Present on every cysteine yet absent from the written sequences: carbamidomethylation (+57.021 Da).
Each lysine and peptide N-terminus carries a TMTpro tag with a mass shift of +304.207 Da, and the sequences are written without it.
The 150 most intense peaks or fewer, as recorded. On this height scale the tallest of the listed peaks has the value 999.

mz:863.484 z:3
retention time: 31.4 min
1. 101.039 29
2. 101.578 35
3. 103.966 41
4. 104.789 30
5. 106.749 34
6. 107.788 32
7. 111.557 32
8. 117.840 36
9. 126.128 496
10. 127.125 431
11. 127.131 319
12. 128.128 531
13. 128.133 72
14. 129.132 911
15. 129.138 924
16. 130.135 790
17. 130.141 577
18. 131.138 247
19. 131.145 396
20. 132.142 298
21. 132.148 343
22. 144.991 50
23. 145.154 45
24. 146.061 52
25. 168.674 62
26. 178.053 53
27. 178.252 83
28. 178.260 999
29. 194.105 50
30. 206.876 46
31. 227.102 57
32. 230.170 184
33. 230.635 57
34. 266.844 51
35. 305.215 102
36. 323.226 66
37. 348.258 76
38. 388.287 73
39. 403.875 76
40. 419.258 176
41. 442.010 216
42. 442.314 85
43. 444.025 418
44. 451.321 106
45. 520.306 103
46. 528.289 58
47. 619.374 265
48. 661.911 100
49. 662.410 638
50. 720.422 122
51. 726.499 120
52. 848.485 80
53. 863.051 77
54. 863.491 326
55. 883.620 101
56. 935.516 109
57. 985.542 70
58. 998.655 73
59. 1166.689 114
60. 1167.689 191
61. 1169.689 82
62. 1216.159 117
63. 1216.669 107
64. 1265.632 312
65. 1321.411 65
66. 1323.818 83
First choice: NTVTQSASGDPEVDKK
Certainty: high
PTMs: only the fixed ones
Calculated mass: 2587.4275 Da
Matched intensity: 67%
Bond coverage: 10 of 15
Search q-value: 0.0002
Species: Mus musculus
Precursor neutral mass: 2587.430 Da
Residues the ladder does not order: A7-D10, P11-V13
Interpreted peaks:
126.128,reporter ion
127.125,reporter ion
127.131,reporter ion
128.128,reporter ion
128.133,reporter ion
129.132,reporter ion
129.138,reporter ion
130.135,reporter ion
130.141,reporter ion
131.138,reporter ion
131.145,reporter ion
132.142,reporter ion
132.148,reporter ion
305.215,cleaved tag
419.258,b1
442.314,y2(2+)
451.321,y1
520.306,b2
619.374,b3
662.410,y6(2+)
720.422,b4
848.485,b5
883.620,y2
935.516,b6
985.542,y13(2+)
998.655,y3
1265.632,b10
1323.818,y6

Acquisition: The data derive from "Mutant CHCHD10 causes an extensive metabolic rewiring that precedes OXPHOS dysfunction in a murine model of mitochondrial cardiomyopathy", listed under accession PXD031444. The sample comes from Mus musculus. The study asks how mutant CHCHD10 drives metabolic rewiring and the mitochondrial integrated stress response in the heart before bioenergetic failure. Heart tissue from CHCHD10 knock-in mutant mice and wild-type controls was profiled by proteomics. The protein sample was treated with trypsin for digestion. Acquired on Orbitrap Fusion Lumos with HCD.